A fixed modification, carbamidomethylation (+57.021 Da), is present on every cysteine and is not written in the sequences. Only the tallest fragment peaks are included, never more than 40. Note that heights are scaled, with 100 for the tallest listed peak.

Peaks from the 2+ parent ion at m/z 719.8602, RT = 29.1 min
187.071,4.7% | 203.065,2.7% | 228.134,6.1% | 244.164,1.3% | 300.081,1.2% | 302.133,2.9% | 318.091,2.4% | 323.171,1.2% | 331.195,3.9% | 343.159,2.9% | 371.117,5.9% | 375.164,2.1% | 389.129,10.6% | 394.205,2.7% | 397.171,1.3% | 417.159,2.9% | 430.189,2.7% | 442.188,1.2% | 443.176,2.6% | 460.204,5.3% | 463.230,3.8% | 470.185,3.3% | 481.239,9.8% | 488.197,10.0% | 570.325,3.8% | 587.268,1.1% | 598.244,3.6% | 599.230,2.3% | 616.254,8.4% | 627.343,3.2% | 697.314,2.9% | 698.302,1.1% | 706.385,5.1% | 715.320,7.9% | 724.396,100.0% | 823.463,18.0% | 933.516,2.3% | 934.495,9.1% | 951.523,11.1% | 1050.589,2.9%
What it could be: {"ADSDVQVPGPAASPK": "near certain, 99%"}
Chemical formula: C61H99N17O23 | Precursor mass error: -2.9 ppm | Intensity explained: 96% | Bonds covered: 9 of 14 | From protein: E3 ubiquitin-protein ligase Jade-2 (JADE2, Q9NQC1) | Taxon: Homo sapiens | Precursor neutral mass: 1437.706 Da | Residues the ladder does not order: A1-D2, S3-D4, P10-A12, P14-K15
Explained peaks:
y2	244.164
y3	331.195
y6	570.325
y7	627.343
y8	724.396
y9	823.463
y10	951.523
y11	1050.589
b2	187.071
b4	389.129
b5	488.197
b6	616.254
b7	715.320
y8-H2O	706.385
y10-H2O	933.516
y10-NH3	934.495
b4-H2O	371.117
b5-H2O	470.185
b6-H2O	598.244
b6-NH3	599.230
b7-H2O	697.314
b7-NH3	698.302
a5	460.204
internal-DS	203.065
internal-VQ	228.134
internal-DSD-H2O	300.081
internal-SDV	302.133
internal-DSD	318.091
internal-PGPA	323.171
internal-DVQ	343.159
internal-PGPAA	394.205
internal-DSDV	417.159
internal-SDVQ	430.189
internal-PGPAAS	481.239

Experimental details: In terms of species, the sample is from Homo sapiens. Fragmentation type: HCD.